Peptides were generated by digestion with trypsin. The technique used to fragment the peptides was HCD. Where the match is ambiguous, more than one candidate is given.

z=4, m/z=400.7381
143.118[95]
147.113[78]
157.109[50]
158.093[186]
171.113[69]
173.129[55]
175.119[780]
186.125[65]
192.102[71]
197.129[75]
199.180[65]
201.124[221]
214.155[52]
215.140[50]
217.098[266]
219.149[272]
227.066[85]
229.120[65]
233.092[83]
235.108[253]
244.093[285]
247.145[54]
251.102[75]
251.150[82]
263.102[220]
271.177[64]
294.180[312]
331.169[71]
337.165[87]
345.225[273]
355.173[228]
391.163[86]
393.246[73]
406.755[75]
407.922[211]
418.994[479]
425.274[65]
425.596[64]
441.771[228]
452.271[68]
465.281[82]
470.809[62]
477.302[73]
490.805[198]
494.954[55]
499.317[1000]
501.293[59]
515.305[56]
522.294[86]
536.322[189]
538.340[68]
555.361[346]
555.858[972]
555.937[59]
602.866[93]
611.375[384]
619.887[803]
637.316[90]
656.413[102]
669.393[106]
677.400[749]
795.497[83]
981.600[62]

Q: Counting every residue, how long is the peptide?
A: The peptide has 14 residues.

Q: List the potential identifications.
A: VFDQIGKRTPIAVR, 0.99

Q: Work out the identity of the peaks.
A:
143.118,int(IG-CO)
157.109,y1-H2O+
158.093,y1-NH3+
171.113,int(IG)
175.119,y1+
186.125,int(GK)
219.149,a2+
235.108,int(FD-CO)
244.093,int(DQ)
247.145,b2+
263.102,int(FD)
345.225,y3+
391.163,int(FDQ)
406.755,y7++
470.809,y8++
490.805,y9-NH3++
499.317,y9++
538.340,y5-NH3+
555.361,y5+
555.858,y10++
611.375,y11-NH3++
619.887,y11++
656.413,y6+
677.400,y12++